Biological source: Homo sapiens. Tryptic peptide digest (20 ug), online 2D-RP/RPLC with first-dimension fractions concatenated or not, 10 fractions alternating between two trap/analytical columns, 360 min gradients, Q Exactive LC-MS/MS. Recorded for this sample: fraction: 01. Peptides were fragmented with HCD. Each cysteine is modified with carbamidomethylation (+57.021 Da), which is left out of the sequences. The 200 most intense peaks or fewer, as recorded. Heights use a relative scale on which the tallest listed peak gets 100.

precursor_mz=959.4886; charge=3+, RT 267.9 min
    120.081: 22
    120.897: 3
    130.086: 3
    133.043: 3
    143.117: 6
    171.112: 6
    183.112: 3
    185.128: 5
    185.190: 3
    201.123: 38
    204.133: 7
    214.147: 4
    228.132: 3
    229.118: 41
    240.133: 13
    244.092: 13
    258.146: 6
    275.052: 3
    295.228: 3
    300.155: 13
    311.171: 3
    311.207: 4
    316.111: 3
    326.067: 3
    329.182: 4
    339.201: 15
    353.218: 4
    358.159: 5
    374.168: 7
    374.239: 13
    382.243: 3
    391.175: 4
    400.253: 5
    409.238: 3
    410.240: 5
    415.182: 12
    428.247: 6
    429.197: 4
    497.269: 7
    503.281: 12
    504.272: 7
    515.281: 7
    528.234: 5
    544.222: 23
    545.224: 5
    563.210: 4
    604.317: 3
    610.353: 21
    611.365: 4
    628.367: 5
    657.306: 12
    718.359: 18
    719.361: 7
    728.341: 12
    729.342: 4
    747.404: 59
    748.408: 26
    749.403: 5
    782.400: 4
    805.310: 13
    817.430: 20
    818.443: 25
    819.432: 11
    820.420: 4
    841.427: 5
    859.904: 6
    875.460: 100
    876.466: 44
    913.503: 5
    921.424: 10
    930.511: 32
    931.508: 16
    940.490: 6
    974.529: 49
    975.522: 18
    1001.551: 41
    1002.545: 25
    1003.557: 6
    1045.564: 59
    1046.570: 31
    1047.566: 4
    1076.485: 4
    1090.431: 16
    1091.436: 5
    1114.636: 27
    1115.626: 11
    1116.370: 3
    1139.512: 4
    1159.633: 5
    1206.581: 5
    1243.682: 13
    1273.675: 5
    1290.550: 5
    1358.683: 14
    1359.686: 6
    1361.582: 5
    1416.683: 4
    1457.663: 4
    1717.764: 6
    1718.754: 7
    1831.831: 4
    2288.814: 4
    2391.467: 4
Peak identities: 204.13 is y2, 374.24 is y4, 503.28 is y5, 747.40 is y7, 818.44 is y8, 875.46 is y9, 974.53 is y10, 1045.56 is y11, 1273.68 is y13, 171.11 is b2, 258.15 is b3, 428.25 is b5, 515.28 is b6, 628.37 is b7, 913.50 is b10, 130.09 is y1-NH3, 240.13 is b3-H2O, 339.20 is b4-H2O, 410.24 is b5-H2O, 497.27 is b6-H2O, 610.35 is b7-H2O, 782.40 is b9-H2O, 143.12 is a2, 400.25 is a5, 183.11 is int. LS-H2O, 185.13 is int. IA, 201.12 is int. LS, 228.13 is int. IN, 229.12 is int. DI, 244.09 is int. QD, 300.16 is int. DIA, 329.18 is int. ASIG, 374.17 is int. PFE, 120.08 is imm F, 748.41 is y7 iso1, 876.47 is y9 iso1, 1046.57 is y11 iso1, 1047.57 is y11 iso2
Candidate sequences:
* GLSVASIGDINQDGFQDIAVGAPFEGLGK isolated at M+1: fairly confident, 85%
Mods: none
Formula: C127H199N33O43
Calculated monoisotopic mass: 2874.4400 Da
Bonds covered: 15 of 28
Protein: Integrin alpha-3 (ITGA3, P26006)
Organism: Homo sapiens
Precursor neutral mass: 2875.444 Da (M+1 peak)
Residues whose order the peaks leave open: G1-L2, V4-A5, G8-I10, N11-Q16, D17-I18, P23-F24, G26-L27, G28-K29